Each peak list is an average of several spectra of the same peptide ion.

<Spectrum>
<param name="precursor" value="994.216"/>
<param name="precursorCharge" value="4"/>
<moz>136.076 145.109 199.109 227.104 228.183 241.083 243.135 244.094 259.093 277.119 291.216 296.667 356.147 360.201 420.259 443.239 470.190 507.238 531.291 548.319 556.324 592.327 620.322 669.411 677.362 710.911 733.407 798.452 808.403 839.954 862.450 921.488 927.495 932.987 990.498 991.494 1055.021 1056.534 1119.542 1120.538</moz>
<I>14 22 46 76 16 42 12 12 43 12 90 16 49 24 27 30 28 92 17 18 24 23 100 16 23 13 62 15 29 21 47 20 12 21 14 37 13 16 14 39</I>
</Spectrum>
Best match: [+144.1021]-SQM[+15.9949]ILEEEPEENFEEDADEELNK[+144.1021]LMEQEK[+144.1021] - 99%
Elemental formula: C159[13C]9H265N38[15N]3O65S2
Theoretical neutral mass: 3972.8346 Da
Bonds covered: 19 of 28
Stretches of unproven order: S1-Q2, P9-F13, A17-D18, L21-K23
Peak identities:
| m/z | ion |
|---|---|
| 145.109 | cleaved tag |
| 199.109 | internal EP-CO |
| 227.104 | internal EP |
| 241.083 | internal EE-H2O |
| 243.135 | internal LE |
| 244.094 | internal EN |
| 259.093 | internal EE |
| 277.119 | internal FE |
| 291.216 | y1 |
| 356.147 | internal EEP |
| 360.201 | b2 |
| 420.259 | y2 |
| 443.239 | b3-CH4SO |
| 470.190 | internal PEEN |
| 507.238 | b3 |
| 531.291 | y3-NH3 |
| 548.319 | y3 |
| 556.324 | b4-CH4SO |
| 592.327 | a4 |
| 620.322 | b4 |
| 669.411 | b5-CH4SO |
| 677.362 | y4 |
| 710.911 | y9^2 |
| 733.407 | b5 |
| 798.452 | b6-CH4SO |
| 808.403 | y5 |
| 839.954 | y11^2 |
| 862.450 | b6 |
| 921.488 | y6 |
| 927.495 | b7-CH4SO |
| 932.987 | y13^2 |
| 990.498 | y14^2 |
| 991.494 | b7 |
| 1055.021 | y15^2 |
| 1056.534 | b8-CH4SO |
| 1119.542 | y16^2 |
| 1120.538 | b8 |

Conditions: The sample was taken from Plasmodium falciparum. Spectra were acquired by HCD fragmentation.